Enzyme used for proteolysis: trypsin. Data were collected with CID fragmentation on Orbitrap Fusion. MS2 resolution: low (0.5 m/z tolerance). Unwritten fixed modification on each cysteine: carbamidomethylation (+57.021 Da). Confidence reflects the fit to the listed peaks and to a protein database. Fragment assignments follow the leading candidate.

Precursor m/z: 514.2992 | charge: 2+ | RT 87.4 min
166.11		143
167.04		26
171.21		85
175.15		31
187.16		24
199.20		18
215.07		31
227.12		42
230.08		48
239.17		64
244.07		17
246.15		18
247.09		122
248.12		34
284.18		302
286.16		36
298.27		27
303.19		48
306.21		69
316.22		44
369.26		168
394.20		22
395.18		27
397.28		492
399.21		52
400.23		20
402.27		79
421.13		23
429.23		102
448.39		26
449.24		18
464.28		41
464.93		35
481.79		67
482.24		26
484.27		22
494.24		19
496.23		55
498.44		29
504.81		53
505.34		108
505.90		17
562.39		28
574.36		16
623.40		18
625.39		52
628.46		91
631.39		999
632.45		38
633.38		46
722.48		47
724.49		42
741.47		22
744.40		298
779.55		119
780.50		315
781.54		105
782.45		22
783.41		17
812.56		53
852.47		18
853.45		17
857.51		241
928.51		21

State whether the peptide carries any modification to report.
None to report.

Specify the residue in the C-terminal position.
R, arginine.

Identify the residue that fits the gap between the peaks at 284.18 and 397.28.
Gap of 113.10 observed, consistent with residue mass 113.08 for leucine or isoleucine (L/I).

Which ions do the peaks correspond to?
175.15: y1 +R
306.21: y2 +M
421.13: y3 +D
631.39: y5 +PL
316.22: y5^2
744.40: y6 +L
857.51: y7 +I
429.23: y7^2
928.51: y8 +A
464.93: y8^2
171.21: b2 +VA
284.18: b3 +I
397.28: b4 +L
722.48: b7 +PLD
369.26: a4
505.34: precursor-H2O^2
632.45: y5 iso1

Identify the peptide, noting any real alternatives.
VAILPLDMR - high

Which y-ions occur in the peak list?
y1, y2, y3, y5, y6, y7 and y8.

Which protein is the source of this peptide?
glycine--tRNA ligase (AB1Y20_018884, A0AB34JPR1), residues 533 to 541.